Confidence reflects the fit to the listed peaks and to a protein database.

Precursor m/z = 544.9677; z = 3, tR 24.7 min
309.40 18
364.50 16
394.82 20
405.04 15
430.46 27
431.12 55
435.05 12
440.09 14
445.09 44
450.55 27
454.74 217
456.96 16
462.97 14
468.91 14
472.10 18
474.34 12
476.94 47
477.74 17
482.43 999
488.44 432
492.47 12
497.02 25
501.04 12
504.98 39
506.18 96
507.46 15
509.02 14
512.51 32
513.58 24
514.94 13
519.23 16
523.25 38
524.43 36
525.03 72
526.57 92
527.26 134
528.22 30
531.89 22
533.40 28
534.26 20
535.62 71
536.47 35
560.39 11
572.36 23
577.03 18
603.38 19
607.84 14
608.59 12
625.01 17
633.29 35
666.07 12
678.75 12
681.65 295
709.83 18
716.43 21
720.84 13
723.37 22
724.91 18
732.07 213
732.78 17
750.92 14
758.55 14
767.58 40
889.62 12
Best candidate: VATPQQAQEAHALIR - 0.99
Calculated monoisotopic mass: 1631.8744 Da
Precursor error: +4.2 ppm
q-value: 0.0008
Source protein: Triosephosphate isomerase, glycosomal (P04789)
Position in protein: 177-191
Protein's organism: Trypanosoma brucei
Measured neutral mass: 1631.881 Da
Order taken from the database: P4-Q6, A7-R15
Ion assignments:
309.40 18 unknown
364.50 16 unknown
394.82 20 unknown
405.04 15 unknown
430.46 27 unknown
431.12 55 unknown
435.05 12 unknown
440.09 14 unknown
445.09 44 unknown
450.55 27 unknown
454.74 217 y12+++
456.96 16 unknown
462.97 14 unknown
468.91 14 unknown
472.10 18 unknown
474.34 12 unknown
476.94 47 unknown
477.74 17 unknown
482.43 999 y13-H2O+++
488.44 432 y13+++
492.47 12 unknown
497.02 25 unknown
501.04 12 unknown
504.98 39 y9++
506.18 96 y14-H2O+++
507.46 15 unknown
509.02 14 unknown
512.51 32 unknown
513.58 24 unknown
514.94 13 unknown
519.23 16 unknown
523.25 38 unknown
524.43 36 unknown
525.03 72 unknown
526.57 92 unknown
527.26 134 unknown
528.22 30 unknown
531.89 22 unknown
533.40 28 unknown
534.26 20 unknown
535.62 71 unknown
536.47 35 unknown
560.39 11 unknown
572.36 23 unknown
577.03 18 unknown
603.38 19 unknown
607.84 14 unknown
608.59 12 unknown
625.01 17 unknown
633.29 35 unknown
666.07 12 unknown
678.75 12 unknown
681.65 295 y12++
709.83 18 unknown
716.43 21 unknown
720.84 13 unknown
723.37 22 unknown
724.91 18 unknown
732.07 213 y13++
732.78 17 unknown
750.92 14 unknown
758.55 14 unknown
767.58 40 y14++
889.62 12 unknown

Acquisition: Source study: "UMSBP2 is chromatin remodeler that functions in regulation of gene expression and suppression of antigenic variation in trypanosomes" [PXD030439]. Material from Trypanosoma brucei was analysed. Sample details: material: cell lysate; treatment: affinity pull-down with TbUMSBP2 bait; extract: high-salt eluate, SDS-PAGE gel band, tryptic digest. Proteins were digested with trypsin. Instrument used: LTQ Orbitrap. Fragmentation used: CID. MS2 resolution: low (0.5 m/z tolerance).